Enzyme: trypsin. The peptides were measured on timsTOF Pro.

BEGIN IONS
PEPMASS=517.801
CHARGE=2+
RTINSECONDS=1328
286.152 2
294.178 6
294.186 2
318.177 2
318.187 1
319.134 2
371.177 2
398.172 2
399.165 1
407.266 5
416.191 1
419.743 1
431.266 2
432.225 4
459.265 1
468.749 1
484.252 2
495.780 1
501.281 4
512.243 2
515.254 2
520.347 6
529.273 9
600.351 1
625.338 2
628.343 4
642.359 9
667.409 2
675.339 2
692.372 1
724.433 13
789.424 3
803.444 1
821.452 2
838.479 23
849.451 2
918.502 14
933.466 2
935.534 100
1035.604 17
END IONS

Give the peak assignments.
294.178 y_2
407.266 y_3
520.347 y_4
667.409 y_5
724.433 y_6
838.479 y_7
419.743 y_7^2
935.534 y_8
515.254 b_5
628.343 b_6
821.452 y_7-NH3
918.502 y_8-NH3
600.351 a_6
318.177 internal GFL
416.191 internal PNGF
431.266 internal GFLI
432.225 internal NGFL
529.273 internal PNGFL
642.359 internal PNGFLI

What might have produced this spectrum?
VPNGFLIFK (prob. 0.99)

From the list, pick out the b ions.
b5 and b6.